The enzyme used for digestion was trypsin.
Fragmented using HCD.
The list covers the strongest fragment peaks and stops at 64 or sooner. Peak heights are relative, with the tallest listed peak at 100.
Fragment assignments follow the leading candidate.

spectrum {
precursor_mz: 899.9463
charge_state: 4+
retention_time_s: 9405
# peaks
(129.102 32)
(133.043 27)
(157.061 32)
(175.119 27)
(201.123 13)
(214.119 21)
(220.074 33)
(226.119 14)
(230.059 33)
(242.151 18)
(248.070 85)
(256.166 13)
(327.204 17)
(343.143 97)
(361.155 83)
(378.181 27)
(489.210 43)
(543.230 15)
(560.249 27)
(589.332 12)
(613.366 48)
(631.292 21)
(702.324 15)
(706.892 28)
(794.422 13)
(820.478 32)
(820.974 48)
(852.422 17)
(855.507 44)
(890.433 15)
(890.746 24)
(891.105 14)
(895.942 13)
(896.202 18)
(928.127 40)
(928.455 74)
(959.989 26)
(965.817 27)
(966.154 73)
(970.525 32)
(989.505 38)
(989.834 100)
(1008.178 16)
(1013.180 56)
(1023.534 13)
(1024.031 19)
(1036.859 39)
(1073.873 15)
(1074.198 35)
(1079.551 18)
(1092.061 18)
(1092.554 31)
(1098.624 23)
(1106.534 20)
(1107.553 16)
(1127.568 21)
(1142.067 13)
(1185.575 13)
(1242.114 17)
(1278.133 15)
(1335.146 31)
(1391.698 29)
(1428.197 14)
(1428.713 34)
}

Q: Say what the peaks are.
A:
175.119,y1 +R
613.366,y5
855.507,y7 +NK
970.525,y8 +D
1098.624,y9 +K
706.892,y12^2 +SQV
1023.534,y18^2
1092.061,y19^2 +H
1127.568,y20^2 +A
1242.114,y22^2 +ND
1335.146,y24^2 +DA
890.433,y24^3
1391.698,y25^2 +L
928.127,y25^3
965.817,y26^3 +I
989.505,y27^3 +A
1013.180,y28^3 +A
1036.859,y29^3 +A
1079.551,y30^3 +Q
248.070,b2 +C[Carbamidomethyl]S
361.155,b3 +L
489.210,b4 +Q
560.249,b5 +A
631.292,b6 +A
702.324,b7 +A
230.059,b2-H2O
343.143,b3-H2O
543.230,b5-NH3
133.043,a1
220.074,a2
201.123,internal-SL
214.119,internal-AAA
242.151,internal-LQ
256.166,internal-AAI
327.204,internal-AAAI
928.455,y25^3 isotope
966.154,y26^3 isotope
989.834,y27^3 isotope
1024.031,y18^2 isotope
1092.554,y19^2 isotope

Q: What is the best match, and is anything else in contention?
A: {"C[Carbamidomethyl]SLQAAAILDANDAHQTETSSSQVKDNKPLVER": "secure"}

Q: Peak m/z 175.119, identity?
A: m/z 175.119 represents y1, namely the last residue (R), charge 1+.

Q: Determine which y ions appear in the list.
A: y1, y5, y7, y8, y9, y12, y18, y19, y20, y22, y24, y25, y26, y27, y28, y29 and y30.

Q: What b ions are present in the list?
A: b2, b3, b4, b5, b6 and b7.